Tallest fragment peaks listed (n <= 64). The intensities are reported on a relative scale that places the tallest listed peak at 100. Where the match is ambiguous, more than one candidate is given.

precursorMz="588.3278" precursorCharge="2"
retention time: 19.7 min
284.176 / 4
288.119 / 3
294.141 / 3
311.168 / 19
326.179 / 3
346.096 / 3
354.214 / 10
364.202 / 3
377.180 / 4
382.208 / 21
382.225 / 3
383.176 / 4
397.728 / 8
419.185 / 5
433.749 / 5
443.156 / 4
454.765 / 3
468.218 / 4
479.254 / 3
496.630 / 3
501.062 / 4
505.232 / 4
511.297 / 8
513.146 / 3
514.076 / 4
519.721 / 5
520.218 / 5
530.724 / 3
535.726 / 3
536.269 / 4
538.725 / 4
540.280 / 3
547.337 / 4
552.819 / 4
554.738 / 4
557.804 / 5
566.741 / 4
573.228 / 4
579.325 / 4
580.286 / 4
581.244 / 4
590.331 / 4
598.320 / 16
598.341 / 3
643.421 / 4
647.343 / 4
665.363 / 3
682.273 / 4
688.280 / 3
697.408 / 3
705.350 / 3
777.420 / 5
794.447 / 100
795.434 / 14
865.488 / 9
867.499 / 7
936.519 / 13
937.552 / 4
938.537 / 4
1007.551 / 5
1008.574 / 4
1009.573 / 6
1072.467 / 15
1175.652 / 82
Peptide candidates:
* APAAAPVSPAPAR (99%)
Mods: none
Molecular formula: C52H86N16O15
Bond coverage: 8 of 12
From protein: Dihydrolipoyllysine-residue succinyltransferase component of 2-oxoglutarate dehydrogenase complex (sucB, A0A0H3C529)
Protein positions: 108-120
Organism: Caulobacter vibrioides
Measured neutral mass: 1174.641 Da
Cleavage: one end was not made by the enzyme
Assignments:
311.168,b4
326.179,y3-NH3
354.214,a5
364.202,b5-H2O
382.208,b5
397.728,y8++
479.254,b6
511.297,y5
552.819,y12++
579.325,parent-H2O++
598.341,y6
647.343,b8-H2O
665.363,b8
697.408,y7
777.420,y8-NH3
794.447,y8
865.488,y9
936.519,y10
1007.551,y11
1175.652,parent

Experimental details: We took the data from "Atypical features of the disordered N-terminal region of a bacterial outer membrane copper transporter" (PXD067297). Sample organism: Caulobacter vibrioides NA1000. Experimental condition: strain: NA1000; medium: PYE. Digested with trypsin. The mass spectrometer used for acquisition was timsTOF Pro.